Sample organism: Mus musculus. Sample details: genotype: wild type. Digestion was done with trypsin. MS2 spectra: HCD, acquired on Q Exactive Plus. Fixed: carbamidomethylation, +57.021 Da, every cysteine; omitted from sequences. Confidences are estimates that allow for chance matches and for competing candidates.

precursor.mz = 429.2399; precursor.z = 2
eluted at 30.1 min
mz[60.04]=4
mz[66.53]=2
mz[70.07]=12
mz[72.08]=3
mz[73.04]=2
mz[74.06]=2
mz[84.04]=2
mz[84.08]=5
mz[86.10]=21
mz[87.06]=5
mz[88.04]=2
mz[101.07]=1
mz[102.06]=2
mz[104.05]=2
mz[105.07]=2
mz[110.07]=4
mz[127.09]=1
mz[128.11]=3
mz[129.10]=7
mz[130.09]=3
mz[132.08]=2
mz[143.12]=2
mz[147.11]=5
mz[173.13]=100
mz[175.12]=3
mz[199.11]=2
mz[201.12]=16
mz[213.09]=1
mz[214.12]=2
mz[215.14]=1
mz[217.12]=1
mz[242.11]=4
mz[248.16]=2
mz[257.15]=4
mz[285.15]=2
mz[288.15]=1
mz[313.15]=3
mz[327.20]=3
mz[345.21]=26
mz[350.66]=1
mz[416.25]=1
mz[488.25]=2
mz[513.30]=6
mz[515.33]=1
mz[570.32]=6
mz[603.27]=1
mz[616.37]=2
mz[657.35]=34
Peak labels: y(1)+ +K = 147.11 | y(2)+ +T = 248.16 | y(3)+ +P = 345.21 | y(4)+ +A = 416.25 | y(5)+ +P = 513.30 | y(5)++ = 257.15 | y(6)+ +G = 570.32 | y(7)+ +S = 657.35 | b(2)+ +SI = 201.12 | b(3)+ +S = 288.15 | y(1)-H2O+ = 129.10 | y(1)-NH3+ = 130.09 | y(3)-H2O+ = 327.20 | a(1)+ = 60.04 | a(2)+ = 173.13 | internal-PT = 199.11 | internal-SGP = 242.11 | internal-SGPA = 313.15 | imm(P) = 70.07 | imm(T) = 74.06 | imm(K-NH3) = 84.08 | imm(L/I) = 86.10
Rank 1: SISGPAPTK
Match probability: 0.99
Formula: C37H64N10O13
Precursor mass error: -0.2 ppm
From protein: Synapsin-1 (Syn1, O88935)
Residues: 568-576
Taxon: Mus musculus
Precursor neutral mass: 856.465 Da
Order taken from the database: S1-I2